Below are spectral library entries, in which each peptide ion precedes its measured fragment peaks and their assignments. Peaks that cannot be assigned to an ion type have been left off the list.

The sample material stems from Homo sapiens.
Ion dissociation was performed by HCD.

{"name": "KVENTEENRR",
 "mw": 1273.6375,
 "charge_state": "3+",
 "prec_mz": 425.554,
 "masses": [573.779,524.245,419.878,459.724,175.119,515.239,223.136,287.657,557.280,201.123,112.087,102.056,565.268,402.701,451.209,901.420,229.120,428.237,686.317,564.773,787.366,211.145,226.083,445.263,352.178,158.093,210.161,244.093,216.098],
 "heights": [100,66,31,23,18,16,15,9,7,6,6,5,5,5,5,4,4,4,4,3,3,3,3,3,2,2,2,2,2],
 "ann": ["y9++","y8++","parent-NH3+++","y7++","y1","y8-H2O++","y3++","y4++","y4-NH3","internal VE-CO","Imm-R-NH3","Imm-E","y9-NH3++","y6++","y7-NH3++","y7-NH3","internal VE","y3-NH3","y5-NH3","y9-H2O++","y6-NH3","b2-NH3","internal EN-H2O","y3","y5++","y1-NH3","b2-H2O","internal EN","internal NT"]}
Conf.: 99%

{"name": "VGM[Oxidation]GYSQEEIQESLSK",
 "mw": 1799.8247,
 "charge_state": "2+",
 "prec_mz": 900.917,
 "masses": [1277.616,234.144,434.261,563.300,691.356,129.102,1062.521,933.496,136.075,1190.573,147.112,804.435,496.219,460.217,674.332,361.153,458.220,524.213,1173.554,851.383,1440.667,304.131,130.086,892.402,814.345],
 "heights": [100,63,62,52,51,49,47,46,44,41,38,36,30,28,26,24,15,15,15,14,14,14,14,11,10],
 "ann": ["y11","y2","y4","y5","y6","a2","y9","y8","Imm-Y","y10","y1","y7","a5","b5-CH4SO","y6-NH3","b4","internal IQES","b5","y10-NH3","y15++","y12","b3","y1-NH3","parent-NH3++","y14-NH3++"]}
Conf.: 99%

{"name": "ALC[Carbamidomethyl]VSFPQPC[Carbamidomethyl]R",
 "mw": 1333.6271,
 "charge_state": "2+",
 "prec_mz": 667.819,
 "masses": [657.312,891.412,133.043,990.481,345.158,804.377,232.111,432.201,157.133,1150.507,120.081,175.119,185.128,415.175,260.105,347.135,329.127,470.239,101.071,317.163,560.264,226.118],
 "heights": [100,95,47,38,32,29,27,24,20,19,13,12,11,11,10,9,8,7,6,3,2,2],
 "ann": ["y5","y7","Imm-C(cam)","y8","b3","y6","internal C[Carbamidomethyl]V-CO","y3","a2","y9","Imm-F","y1","b2","y3-NH3","internal C[Carbamidomethyl]V","internal C[Carbamidomethyl]VS","internal C[Carbamidomethyl]VS-H2O","internal FPQP","Imm-Q","a3","y4","internal PQ"]}
Conf.: 99%